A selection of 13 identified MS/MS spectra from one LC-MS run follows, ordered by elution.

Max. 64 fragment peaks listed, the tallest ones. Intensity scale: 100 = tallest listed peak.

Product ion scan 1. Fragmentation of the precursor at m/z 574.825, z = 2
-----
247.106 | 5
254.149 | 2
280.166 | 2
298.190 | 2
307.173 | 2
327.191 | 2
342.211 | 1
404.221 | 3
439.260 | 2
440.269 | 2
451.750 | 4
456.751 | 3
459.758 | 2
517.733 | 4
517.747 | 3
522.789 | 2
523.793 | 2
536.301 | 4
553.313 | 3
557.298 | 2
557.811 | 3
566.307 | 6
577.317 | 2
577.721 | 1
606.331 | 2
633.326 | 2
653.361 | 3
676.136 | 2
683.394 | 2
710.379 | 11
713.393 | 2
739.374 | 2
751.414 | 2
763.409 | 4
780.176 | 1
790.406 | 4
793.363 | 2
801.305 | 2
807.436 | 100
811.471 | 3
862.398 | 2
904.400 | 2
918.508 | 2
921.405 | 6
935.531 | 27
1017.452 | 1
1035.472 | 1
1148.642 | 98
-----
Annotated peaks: 653.361 y5; 710.379 y6; 807.436 y7; 404.221 y7(2+); 935.531 y8; 342.211 b3; 439.260 b4; 790.406 y7-NH3; 918.508 y8-NH3; 459.758 y8-NH3(2+); 566.307 parent-NH3(2+); 1148.642 parent; 633.326 internal PGTYTI
Candidate peptides:
1) NVKPGTYTIR	fairly high, 90%
Modified residues: none | Bond coverage: 4 of 9

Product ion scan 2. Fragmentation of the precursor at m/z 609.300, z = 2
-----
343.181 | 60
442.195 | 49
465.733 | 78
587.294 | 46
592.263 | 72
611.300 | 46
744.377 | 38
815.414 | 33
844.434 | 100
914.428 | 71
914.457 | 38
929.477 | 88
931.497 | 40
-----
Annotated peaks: 744.377 y6; 587.294 b5; 914.428 b8
Candidate peptides:
1) C[Carbamidomethyl]IAELPETER	fairly high, 90%
Modified residues: carbamidomethylation on C1 | Bond coverage: 3 of 9

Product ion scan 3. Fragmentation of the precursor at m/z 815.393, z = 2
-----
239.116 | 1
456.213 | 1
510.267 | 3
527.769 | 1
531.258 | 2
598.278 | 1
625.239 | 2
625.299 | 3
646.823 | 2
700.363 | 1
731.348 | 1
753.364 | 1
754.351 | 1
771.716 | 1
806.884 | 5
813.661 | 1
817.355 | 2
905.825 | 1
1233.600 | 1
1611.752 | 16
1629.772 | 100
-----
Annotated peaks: 531.258 y5; 1233.600 y11; 239.116 b2; 510.267 b5; 625.299 b6; 753.364 b7; 598.278 b11-H2O(2+); 806.884 parent-NH3(2+); 1629.772 parent
Candidate peptides:
1) HTSAIDQFQANGANR	fairly high, 90%
Modified residues: none | Bond coverage: 6 of 14

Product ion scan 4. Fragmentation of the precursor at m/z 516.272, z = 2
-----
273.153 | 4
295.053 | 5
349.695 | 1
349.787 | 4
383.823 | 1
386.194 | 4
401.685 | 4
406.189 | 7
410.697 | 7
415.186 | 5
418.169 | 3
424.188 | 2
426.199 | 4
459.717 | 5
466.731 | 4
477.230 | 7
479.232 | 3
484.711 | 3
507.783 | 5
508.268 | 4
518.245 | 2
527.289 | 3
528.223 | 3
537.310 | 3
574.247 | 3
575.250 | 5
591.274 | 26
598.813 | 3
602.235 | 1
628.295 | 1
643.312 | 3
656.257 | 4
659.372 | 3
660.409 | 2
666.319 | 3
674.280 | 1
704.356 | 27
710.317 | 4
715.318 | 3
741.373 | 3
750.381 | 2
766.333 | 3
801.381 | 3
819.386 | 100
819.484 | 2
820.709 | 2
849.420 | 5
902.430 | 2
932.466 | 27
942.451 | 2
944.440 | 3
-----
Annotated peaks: 406.189 y4; 477.230 y5; 591.274 y6; 704.356 y7; 819.386 y8; 932.466 y9; 466.731 y9(2+); 741.373 b7; 273.153 y3-H2O; 574.247 y6-NH3; 801.381 y8-H2O; 401.685 y8-NH3(2+); 537.310 b5-H2O
Candidate peptides:
1) VLDINADGSK	high, 99%
Modified residues: none | Bond coverage: 7 of 9

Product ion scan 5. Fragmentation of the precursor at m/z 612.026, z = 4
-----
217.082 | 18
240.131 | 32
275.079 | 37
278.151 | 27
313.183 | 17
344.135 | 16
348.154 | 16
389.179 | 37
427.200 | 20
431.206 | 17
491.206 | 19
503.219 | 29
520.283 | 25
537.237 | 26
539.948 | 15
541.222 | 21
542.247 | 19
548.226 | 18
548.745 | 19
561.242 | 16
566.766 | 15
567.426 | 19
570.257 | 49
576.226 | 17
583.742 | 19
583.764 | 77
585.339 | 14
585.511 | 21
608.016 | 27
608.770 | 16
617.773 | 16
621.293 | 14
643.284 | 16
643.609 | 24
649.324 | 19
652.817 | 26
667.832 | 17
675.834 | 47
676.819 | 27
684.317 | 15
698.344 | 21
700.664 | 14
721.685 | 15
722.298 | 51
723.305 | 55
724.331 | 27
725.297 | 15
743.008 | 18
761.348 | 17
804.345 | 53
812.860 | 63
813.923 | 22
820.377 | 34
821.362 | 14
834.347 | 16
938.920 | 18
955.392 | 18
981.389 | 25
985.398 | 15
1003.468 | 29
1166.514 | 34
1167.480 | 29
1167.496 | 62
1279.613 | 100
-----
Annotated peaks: 278.151 y2; 520.283 y4; 649.324 y5; 1166.514 y10; 583.764 y10(2+); 1279.613 y11; 427.200 y11(3+); 675.834 y12(2+); 812.860 y14(2+); 542.247 y14(3+); 761.348 y20(3+); 722.298 b6; 821.362 b7; 981.389 b8; 491.206 b8(2+); 548.226 b9(2+); 583.742 b10(2+); 561.242 b15(3+); 723.305 b19(3+); 389.179 y3-H2O; 724.331 y13-NH3(2+); 576.226 b5-NH3; 804.345 b7-NH3; 275.079 internal C[Carbamidomethyl]N; 503.219 internal EIEM
Candidate peptides:
1) YGEKDEVC[Carbamidomethyl]NAIGAHHDEIEMK	high, 99%
Modified residues: carbamidomethylation on C8 | Bond coverage: 11 of 20

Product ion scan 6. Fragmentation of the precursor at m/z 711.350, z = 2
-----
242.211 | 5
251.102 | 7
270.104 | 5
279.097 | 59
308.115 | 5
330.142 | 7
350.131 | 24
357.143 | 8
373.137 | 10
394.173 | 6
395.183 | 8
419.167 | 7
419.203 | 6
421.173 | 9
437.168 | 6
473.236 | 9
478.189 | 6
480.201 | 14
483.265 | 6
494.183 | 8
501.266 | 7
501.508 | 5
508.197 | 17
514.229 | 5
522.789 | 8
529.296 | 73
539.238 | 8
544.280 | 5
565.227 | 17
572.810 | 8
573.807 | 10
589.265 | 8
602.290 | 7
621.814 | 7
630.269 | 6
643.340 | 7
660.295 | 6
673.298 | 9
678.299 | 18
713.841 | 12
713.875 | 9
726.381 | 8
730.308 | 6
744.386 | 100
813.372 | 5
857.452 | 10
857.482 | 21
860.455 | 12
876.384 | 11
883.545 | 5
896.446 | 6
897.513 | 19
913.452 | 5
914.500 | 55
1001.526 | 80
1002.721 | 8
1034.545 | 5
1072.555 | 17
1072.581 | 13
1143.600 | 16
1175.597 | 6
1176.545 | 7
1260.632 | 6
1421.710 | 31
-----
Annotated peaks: 529.296 y5; 643.340 y6; 744.386 y7; 857.482 y8; 914.500 y9; 1001.526 y10; 501.266 y10(2+); 1072.555 y11; 1143.600 y12; 279.097 b2; 350.131 b3; 421.173 b4; 508.197 b5; 565.227 b6; 678.299 b7; 726.381 y7-H2O; 660.295 b7-H2O; 876.384 b9-NH3; 251.102 a2
Candidate peptides:
1) YDAASGITNPGDLK	high, 99%
Modified residues: none | Bond coverage: 8 of 13

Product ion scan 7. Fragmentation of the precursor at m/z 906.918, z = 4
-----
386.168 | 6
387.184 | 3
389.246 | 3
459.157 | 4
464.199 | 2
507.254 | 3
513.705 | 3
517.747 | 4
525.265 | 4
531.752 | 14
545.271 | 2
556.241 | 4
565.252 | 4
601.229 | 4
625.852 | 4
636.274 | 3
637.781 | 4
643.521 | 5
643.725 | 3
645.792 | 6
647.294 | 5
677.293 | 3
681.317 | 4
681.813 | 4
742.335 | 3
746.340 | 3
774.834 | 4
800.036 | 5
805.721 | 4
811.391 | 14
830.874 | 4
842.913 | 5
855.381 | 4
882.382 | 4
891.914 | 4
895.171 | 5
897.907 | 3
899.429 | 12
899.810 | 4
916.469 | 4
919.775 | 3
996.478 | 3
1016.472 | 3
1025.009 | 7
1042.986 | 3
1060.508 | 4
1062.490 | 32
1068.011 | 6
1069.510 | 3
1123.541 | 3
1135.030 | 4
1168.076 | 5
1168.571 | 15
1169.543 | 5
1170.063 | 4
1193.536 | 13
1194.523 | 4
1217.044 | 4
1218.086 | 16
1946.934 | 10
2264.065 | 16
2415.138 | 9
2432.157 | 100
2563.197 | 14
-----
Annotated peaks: 389.246 y3; 842.913 y15(2+); 916.469 y16(2+); 1946.934 y17; 1068.011 y19(2+); 2264.065 y20; 2432.157 y22; 811.391 y22(3+); 2563.197 y23; 507.254 b4; 899.429 b8; 1062.490 b9; 531.752 b9(2+); 1193.536 b10; 645.792 b11(2+); 681.317 b12(2+); 1123.541 y20-H2O(2+); 2415.138 y22-NH3; 830.874 b15-H2O(2+); 681.813 b12(2+) 13C
Candidate peptides:
1) KTNYTAGYYMPAESTDFNAVEQHGFANIDNKK	fairly high, 90%
Modified residues: none | Bond coverage: 11 of 31

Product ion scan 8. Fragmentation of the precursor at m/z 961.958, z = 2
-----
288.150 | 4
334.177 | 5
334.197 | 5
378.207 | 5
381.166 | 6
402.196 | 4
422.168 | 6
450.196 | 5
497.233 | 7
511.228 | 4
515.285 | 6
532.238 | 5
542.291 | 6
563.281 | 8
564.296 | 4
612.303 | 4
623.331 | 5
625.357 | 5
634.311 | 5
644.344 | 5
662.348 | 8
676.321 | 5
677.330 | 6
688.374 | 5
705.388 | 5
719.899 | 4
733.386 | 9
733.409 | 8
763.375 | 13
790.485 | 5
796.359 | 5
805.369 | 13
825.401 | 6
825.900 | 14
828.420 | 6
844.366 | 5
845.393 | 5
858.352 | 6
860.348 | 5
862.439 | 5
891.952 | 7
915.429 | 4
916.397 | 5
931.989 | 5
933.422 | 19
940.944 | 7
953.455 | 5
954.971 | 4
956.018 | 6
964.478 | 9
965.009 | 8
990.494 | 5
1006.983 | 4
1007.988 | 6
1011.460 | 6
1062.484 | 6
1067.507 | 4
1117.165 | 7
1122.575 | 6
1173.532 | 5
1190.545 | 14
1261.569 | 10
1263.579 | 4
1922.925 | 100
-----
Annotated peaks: 676.321 y5; 805.369 y6; 933.422 y7; 1190.545 y9; 1261.569 y10; 825.401 y13(2+); 402.196 b4; 662.348 b6; 733.386 b7; 862.439 b8; 990.494 b9; 915.429 y7-H2O; 916.397 y7-NH3; 532.238 b5-NH3; 644.344 b6-H2O; 845.393 b8-NH3; 705.388 a7; 953.455 parent-NH3(2+); 450.196 internal SSQF
Candidate peptides:
1) VSSQFLAEQQEDDIWK	high, 99%
Modified residues: none | Bond coverage: 8 of 15

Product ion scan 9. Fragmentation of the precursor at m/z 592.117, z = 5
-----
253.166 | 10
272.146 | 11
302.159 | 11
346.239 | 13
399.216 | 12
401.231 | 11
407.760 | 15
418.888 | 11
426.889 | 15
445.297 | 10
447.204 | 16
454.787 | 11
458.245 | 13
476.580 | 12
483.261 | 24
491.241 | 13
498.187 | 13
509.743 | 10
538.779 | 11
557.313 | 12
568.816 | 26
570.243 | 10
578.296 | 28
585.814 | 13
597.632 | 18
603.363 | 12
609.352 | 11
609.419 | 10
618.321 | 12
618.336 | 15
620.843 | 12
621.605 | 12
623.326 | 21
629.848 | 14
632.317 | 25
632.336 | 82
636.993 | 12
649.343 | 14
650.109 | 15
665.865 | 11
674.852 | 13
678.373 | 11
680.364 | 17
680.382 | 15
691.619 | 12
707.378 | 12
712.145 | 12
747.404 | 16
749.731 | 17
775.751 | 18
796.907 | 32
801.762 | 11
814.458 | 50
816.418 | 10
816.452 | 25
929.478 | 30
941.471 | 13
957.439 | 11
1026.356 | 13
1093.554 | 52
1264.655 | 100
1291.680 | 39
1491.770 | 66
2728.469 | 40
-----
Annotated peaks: 1093.554 y8; 1491.770 y12; 796.907 y13(2+); 636.993 y16(3+); 749.731 y19(3+); 801.762 y20(3+); 2728.469 y23; 632.336 b11(2+); 816.452 y6-NH3; 538.779 y8-NH3(2+); 623.326 y10-H2O(2+)
Candidate peptides:
1) NNPDLRPIKTNTTEVGLEMQFLNRR	fairly high, 90%
Modified residues: none | Bond coverage: 8 of 24

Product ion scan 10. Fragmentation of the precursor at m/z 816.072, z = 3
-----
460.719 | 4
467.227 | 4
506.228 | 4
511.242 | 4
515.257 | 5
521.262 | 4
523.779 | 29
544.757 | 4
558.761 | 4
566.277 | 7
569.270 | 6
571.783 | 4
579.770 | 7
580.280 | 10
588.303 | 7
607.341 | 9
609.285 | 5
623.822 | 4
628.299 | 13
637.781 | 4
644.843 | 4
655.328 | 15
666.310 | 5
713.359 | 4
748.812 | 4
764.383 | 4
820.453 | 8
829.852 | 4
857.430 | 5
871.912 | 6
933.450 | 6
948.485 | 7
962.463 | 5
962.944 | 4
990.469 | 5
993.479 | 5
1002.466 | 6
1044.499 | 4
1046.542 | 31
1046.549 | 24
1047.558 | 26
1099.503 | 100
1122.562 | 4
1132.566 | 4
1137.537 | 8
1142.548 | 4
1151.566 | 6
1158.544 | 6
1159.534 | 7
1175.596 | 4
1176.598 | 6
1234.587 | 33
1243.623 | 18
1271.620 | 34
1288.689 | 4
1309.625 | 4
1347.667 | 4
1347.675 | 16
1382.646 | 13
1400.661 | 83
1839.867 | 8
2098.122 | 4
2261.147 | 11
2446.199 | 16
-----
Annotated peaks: 607.341 y5; 820.453 y7; 1046.549 y9; 523.779 y9(2+); 1175.596 y10; 588.303 y10(2+); 1288.689 y11; 644.843 y11(2+); 2261.147 y19; 1044.499 b9; 1158.544 b10; 579.770 b10(2+); 1271.620 b11; 1400.661 b12; 1839.867 b16; 515.257 y9-NH3(2+); 1122.562 y19-NH3(2+); 1382.646 b12-H2O; 962.463 b17-NH3(2+); 1243.623 a11; 2446.199 parent; 1047.558 y9 13C; 1176.598 y10 13C
Candidate peptides:
1) GQNISHFPYNIEPENVTPVYK	fairly high, 90%
Modified residues: none | Bond coverage: 7 of 20

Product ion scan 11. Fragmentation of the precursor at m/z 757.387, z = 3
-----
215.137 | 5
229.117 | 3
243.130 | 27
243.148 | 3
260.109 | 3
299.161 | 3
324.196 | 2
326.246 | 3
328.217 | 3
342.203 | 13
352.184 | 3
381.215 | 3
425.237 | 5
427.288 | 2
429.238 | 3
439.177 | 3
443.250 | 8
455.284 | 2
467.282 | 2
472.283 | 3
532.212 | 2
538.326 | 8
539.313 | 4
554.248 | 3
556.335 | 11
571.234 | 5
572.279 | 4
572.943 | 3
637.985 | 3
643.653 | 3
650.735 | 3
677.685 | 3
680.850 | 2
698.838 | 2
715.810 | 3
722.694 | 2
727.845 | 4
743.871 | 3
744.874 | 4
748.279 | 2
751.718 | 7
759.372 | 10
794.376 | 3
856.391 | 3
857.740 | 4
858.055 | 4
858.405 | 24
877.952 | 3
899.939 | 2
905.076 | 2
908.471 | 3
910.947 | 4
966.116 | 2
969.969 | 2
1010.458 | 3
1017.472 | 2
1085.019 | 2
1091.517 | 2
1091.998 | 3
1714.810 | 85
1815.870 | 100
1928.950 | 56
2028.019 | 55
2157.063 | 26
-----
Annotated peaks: 1714.810 y15; 1815.870 y16; 1928.950 y17; 643.653 y17(3+); 2028.019 y18; 2157.063 y19; 342.203 b3; 455.284 b4; 556.335 b5; 324.196 b3-H2O; 538.326 b5-H2O; 215.137 a2; 427.288 a4; 751.718 parent-NH3(3+); 229.117 internal EV; 443.250 internal EVIT
Candidate peptides:
1) IEVITPEENMGDIVGDLNRR	fairly high, 90%
Modified residues: none | Bond coverage: 5 of 19

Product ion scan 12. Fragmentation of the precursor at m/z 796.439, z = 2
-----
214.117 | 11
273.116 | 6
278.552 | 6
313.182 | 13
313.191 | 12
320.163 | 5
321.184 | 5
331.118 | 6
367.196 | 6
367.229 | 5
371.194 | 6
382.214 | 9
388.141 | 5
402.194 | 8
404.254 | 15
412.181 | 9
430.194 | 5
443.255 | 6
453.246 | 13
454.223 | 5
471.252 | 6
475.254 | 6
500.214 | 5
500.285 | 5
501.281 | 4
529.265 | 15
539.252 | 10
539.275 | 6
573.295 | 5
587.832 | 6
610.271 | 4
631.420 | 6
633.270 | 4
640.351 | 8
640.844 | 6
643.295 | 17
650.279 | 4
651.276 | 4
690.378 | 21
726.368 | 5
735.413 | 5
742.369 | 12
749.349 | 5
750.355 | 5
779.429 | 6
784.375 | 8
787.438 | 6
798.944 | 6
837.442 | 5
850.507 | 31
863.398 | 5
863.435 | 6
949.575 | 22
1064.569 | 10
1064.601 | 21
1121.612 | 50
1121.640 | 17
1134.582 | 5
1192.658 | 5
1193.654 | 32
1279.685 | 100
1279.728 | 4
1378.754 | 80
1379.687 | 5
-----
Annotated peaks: 404.254 y4; 850.507 y8; 949.575 y9; 1064.601 y10; 1121.612 y11; 1192.658 y12; 1279.685 y13; 640.351 y13(2+); 1378.754 y14; 214.117 b2; 313.191 b3; 471.252 b5; 643.295 b7; 742.369 b8; 587.832 y12-H2O(2+); 382.214 b4-H2O; 453.246 b5-H2O; 454.223 b5-NH3; 787.438 parent-H2O(2+); 320.163 internal VGY
Candidate peptides:
1) NVVSAGDVGYLISGIK	high, 99%
Modified residues: none | Bond coverage: 8 of 15

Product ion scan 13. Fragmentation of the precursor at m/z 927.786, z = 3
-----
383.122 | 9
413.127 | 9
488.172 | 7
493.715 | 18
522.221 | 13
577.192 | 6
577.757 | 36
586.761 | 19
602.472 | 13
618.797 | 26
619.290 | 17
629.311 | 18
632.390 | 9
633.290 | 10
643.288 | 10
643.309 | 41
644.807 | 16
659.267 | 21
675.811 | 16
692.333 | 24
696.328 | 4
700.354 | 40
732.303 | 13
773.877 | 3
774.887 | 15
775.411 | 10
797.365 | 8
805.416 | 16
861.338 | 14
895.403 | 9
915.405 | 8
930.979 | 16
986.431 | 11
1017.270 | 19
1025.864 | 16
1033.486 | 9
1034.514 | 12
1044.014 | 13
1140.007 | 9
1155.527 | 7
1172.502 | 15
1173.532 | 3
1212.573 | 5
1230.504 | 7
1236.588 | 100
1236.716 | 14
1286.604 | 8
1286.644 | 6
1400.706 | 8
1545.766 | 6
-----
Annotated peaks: 696.328 y6; 797.365 y7; 1236.588 y11; 618.797 y11(2+); 692.333 y12(2+); 805.416 y14(2+); 659.267 b6; 915.405 b9; 986.431 b10; 1172.502 b12; 1545.766 b15
Candidate peptides:
1) MPDSEVAGQASVLIFPDLNTGNNTYK	fairly high, 90%
Modified residues: none | Bond coverage: 8 of 25

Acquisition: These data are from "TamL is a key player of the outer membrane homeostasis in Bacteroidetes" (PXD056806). Organism(s): Flavobacterium johnsoniae. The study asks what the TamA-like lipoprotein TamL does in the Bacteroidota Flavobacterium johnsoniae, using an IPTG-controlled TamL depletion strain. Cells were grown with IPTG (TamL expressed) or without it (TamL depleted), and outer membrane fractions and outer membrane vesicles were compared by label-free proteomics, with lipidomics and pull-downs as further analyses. The sample: medium: CYE medium. Digestion: trypsin. Note that the instrument was timsTOF Pro.